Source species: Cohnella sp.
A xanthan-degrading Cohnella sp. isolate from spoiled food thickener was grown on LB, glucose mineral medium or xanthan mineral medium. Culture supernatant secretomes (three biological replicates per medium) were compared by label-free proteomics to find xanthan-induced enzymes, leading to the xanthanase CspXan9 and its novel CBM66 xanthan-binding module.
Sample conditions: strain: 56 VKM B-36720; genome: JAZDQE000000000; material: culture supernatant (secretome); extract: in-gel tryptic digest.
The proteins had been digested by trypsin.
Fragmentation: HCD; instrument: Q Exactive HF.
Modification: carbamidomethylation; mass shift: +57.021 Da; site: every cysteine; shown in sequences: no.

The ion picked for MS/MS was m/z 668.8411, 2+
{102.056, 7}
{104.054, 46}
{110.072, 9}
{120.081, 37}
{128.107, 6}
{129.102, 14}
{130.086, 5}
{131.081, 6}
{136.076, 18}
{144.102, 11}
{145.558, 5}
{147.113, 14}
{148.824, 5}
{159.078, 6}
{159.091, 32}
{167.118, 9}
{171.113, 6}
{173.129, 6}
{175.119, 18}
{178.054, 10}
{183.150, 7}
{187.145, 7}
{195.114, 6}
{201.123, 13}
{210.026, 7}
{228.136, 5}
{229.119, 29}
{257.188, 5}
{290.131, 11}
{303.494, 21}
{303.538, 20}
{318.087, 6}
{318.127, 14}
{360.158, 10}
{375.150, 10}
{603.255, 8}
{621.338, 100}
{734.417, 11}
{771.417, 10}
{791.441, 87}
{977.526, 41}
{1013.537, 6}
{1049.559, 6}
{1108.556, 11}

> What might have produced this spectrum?
1. LDMWGLPFTTR (very high)

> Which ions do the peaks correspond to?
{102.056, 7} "unassigned"
{104.054, 46} "imm. M"
{110.072, 9} "unassigned"
{120.081, 37} "imm. F"
{128.107, 6} "unassigned"
{129.102, 14} "unassigned"
{130.086, 5} "unassigned"
{131.081, 6} "unassigned"
{136.076, 18} "unassigned"
{144.102, 11} "unassigned"
{145.558, 5} "unassigned"
{147.113, 14} "unassigned"
{148.824, 5} "unassigned"
{159.078, 6} "unassigned"
{159.091, 32} "imm. W"
{167.118, 9} "unassigned"
{171.113, 6} "internal GL"
{173.129, 6} "unassigned"
{175.119, 18} "y1"
{178.054, 10} "unassigned"
{183.150, 7} "unassigned"
{187.145, 7} "unassigned"
{195.114, 6} "unassigned"
{201.123, 13} "a2"
{210.026, 7} "unassigned"
{228.136, 5} "unassigned"
{229.119, 29} "b2"
{257.188, 5} "unassigned"
{290.131, 11} "internal MW-CO"
{303.494, 21} "unassigned"
{303.538, 20} "unassigned"
{318.087, 6} "unassigned"
{318.127, 14} "internal MW"
{360.158, 10} "b3"
{375.150, 10} "internal MWG"
{603.255, 8} "b5"
{621.338, 100} "y5"
{734.417, 11} "y6"
{771.417, 10} "unassigned"
{791.441, 87} "y7"
{977.526, 41} "y8"
{1013.537, 6} "unassigned"
{1049.559, 6} "unassigned"
{1108.556, 11} "y9"

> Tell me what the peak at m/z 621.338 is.
Peak at m/z 621.338, assigned y5: the last 5 residues (PFTTR), charge 1+.